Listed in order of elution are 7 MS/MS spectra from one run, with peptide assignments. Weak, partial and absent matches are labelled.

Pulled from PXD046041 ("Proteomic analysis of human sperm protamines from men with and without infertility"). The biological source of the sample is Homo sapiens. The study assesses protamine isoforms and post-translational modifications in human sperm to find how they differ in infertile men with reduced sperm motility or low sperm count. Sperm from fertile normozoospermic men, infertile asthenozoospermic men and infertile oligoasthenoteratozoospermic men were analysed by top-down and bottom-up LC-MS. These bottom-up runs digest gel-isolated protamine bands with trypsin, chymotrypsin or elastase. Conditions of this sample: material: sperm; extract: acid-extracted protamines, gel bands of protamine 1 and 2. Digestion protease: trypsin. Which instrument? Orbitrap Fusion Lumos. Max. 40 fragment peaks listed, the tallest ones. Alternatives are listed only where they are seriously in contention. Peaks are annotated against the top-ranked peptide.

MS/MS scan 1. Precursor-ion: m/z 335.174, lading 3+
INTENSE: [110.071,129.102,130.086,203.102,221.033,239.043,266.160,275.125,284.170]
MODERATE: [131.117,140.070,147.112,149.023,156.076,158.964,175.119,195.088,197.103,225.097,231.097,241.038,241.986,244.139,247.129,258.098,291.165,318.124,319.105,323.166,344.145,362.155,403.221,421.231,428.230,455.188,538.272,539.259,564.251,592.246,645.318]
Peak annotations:
- y1, 147.112
- y2, 284.170
- y3, 421.231
- y5, 645.318
- y5^2+, 323.166
- y1-H2O, 129.102
- y1-NH3, 130.086
- y2-H2O, 266.160
- y3-H2O, 403.221
- internal SHH-H2O, 344.145
- internal SHH, 362.155
- internal TESH, 455.188
- immonium H, 110.071
Best match: KTESHHHK (prob. 0.99)
Modified residues: none; Matched intensity: 45%; Backbone bonds with an ion: 4 of 7

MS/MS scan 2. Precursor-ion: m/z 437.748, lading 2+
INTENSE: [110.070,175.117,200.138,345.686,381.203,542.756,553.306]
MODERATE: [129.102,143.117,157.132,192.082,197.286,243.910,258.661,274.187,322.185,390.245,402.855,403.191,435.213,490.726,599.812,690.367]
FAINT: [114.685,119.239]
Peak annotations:
- y1, 175.117
- y3, 390.245
- y4, 553.306
- y5, 690.367
- y5^2+, 345.686
- y6^2+, 381.203
- b3, 322.185
- a2, 157.132
- immonium H, 110.070
Best match: LAHYSKR (prob. 0.95)
Modified residues: none; Matched intensity: 61%; Backbone bonds with an ion: 5 of 6

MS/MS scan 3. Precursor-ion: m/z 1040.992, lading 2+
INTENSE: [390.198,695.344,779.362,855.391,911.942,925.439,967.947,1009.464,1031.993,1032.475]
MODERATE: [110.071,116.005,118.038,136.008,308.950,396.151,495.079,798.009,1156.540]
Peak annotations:
- y3, 390.198
- y6, 695.344
- y7, 855.391
- y10, 1156.540
- y16^2+, 911.942
- b3, 396.151
- b8, 925.439
- b17^2+, 967.947
- b7-H2O, 779.362
- b9-NH3, 1009.464
- precursor-H2O^2+, 1031.993
- precursor-NH3^2+, 1032.475
- immonium H, 110.071
Best match: EEHSSKVQTSLC[Carbamidomethyl]PAHQDK (prob. 0.90)
Modified residues: carbamidomethylation on C12; Matched intensity: 84%; Backbone bonds with an ion: 7 of 17

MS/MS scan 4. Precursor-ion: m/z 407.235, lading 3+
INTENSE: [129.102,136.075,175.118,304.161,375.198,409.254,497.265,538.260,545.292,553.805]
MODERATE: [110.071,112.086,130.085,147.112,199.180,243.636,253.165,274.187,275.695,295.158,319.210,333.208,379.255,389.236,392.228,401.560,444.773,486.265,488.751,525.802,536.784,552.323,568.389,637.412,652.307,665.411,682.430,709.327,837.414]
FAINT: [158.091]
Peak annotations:
- y1, 175.118
- y2, 304.161
- y3, 375.198
- y4, 538.260
- y5, 652.307
- y6, 709.327
- y7, 837.414
- y8^2+, 497.265
- y9^2+, 553.805
- b5, 568.389
- b6, 682.430
- y1-NH3, 158.091
- y8-NH3^2+, 488.751
- y9-NH3^2+, 545.292
- b5-H2O^2+, 275.695
- b6-NH3, 665.411
- b6-NH3^2+, 333.208
- a2, 199.180
- precursor-NH3^3+, 401.560
- immonium R-NH3, 112.086
- immonium Y, 136.075
Best match: LLRKGNYAER (prob. 0.99)
Modified residues: none; Matched intensity: 73%; Backbone bonds with an ion: 9 of 9

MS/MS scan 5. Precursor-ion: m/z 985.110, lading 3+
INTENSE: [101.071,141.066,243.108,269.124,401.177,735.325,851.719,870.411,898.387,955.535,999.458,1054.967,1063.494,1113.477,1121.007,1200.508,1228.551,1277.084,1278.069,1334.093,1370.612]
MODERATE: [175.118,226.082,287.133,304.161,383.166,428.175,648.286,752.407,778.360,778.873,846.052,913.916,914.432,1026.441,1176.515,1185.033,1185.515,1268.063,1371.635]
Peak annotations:
- y1, 175.118
- y2, 304.161
- y5, 648.286
- y6, 735.325
- y7, 898.387
- y8, 1026.441
- y9, 1113.477
- y10, 1200.508
- y12, 1370.612
- y14^2+, 778.360
- y16^2+, 870.411
- y17^2+, 913.916
- y19^2+, 999.458
- y20^2+, 1063.494
- y21^2+, 1121.007
- y22^2+, 1185.033
- y23^2+, 1228.551
- y24^2+, 1277.084
- y25^2+, 1334.093
- b3, 287.133
- b4, 401.177
- y20-NH3^2+, 1054.967
- y22-NH3^2+, 1176.515
- y24-H2O^2+, 1268.063
- b2-H2O, 141.066
- b3-H2O, 269.124
- b4-H2O, 383.166
- internal QN, 243.108
- internal PSQD, 428.175
- immonium Q, 101.071
Best match: GTQNPSQDQGNSPSGKGISSQYSNTEER (prob. 0.99)
Modified residues: none; Matched intensity: 80%; Backbone bonds with an ion: 19 of 27

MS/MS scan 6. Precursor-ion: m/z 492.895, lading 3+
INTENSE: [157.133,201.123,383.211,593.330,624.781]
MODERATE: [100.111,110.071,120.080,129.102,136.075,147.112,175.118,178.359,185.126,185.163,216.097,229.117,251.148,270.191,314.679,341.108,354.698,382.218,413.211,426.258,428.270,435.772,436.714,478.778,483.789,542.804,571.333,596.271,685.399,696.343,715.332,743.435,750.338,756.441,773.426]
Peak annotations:
- y1, 175.118
- y3, 428.270
- y5^2+, 314.679
- y7^2+, 436.714
- y10^2+, 596.271
- y11^2+, 624.781
- b2, 229.117
- a2, 201.123
- immonium F, 120.080
Best match: DLGGFDEDAEPRR (prob. 0.99)
Modified residues: none; Matched intensity: 42%; Backbone bonds with an ion: 6 of 12

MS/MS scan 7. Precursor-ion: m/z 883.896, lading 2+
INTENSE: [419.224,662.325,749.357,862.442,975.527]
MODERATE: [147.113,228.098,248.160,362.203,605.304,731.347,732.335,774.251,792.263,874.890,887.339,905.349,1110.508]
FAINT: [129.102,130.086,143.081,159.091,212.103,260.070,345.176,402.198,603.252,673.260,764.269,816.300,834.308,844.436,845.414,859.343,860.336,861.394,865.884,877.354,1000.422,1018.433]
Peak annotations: no ion series assigned
Best match: not identified